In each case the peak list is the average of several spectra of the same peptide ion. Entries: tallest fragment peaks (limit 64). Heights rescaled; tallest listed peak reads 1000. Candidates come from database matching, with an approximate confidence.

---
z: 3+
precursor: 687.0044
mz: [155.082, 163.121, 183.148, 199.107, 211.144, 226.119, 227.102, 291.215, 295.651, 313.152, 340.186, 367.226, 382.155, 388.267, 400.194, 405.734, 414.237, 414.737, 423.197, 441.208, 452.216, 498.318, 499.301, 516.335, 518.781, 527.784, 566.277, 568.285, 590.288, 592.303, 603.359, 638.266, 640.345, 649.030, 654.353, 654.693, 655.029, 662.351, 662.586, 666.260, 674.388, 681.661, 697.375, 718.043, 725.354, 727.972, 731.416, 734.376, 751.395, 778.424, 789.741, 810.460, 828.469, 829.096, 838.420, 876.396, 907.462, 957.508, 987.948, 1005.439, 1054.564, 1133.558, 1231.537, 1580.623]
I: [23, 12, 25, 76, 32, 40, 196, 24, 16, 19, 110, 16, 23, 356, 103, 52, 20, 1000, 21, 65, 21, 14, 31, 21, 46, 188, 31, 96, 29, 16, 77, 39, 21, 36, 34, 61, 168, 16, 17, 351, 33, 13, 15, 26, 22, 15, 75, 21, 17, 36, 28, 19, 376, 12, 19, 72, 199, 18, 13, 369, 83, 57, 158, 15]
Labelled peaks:
internal PG	155.08
internal PL-CO	183.15
internal EP-CO	199.11
internal PL	211.14
internal QP	226.12
internal EP	227.10
y1	291.22
internal SQP	313.15
internal PLE	340.19
y2	388.27
b3-H3PO4	400.19
y7-H2O^2+	405.73
y7^2+	414.74
internal PGASQ	441.21
internal PEPGA	452.22
y3-H2O	498.32
y3-NH3	499.30
y9-H2O^2+	518.78
y9^2+	527.78
internal PLEPE	566.28
b5-H3PO4	568.29
y10^2+	592.30
y4	603.36
a5	638.27
b5	666.26
y5	674.39
y12^2+	697.38
y6	731.42
b7-H3PO4	778.42
y7-H2O	810.46
y7	828.47
b7	876.40
b8-H3PO4	907.46
y8	957.51
b8	1005.44
y9	1054.56
b10-H3PO4	1133.56
b10	1231.54
Assignment: (itraq4)-EGS(ph)PAPLEPEPGASQPK(itraq4)
Posterior probability: 0.99
Formula: C81[13C]6H140N21[15N]2O32P | Monoisotopic mass: 2057.9914 Da | Matched intensity: 86% | Backbone bonds with an ion: 10 of 16 | Protein: Forkhead box protein K2 (Foxk2, Q3UCQ1) | Location: 387-403 | Protein's organism: Mus musculus | Order not shown by the fragments: E1-A5, P6-L7, S14-Q15

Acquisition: The biological material was derived from Mus musculus. Fragmentation was done with HCD.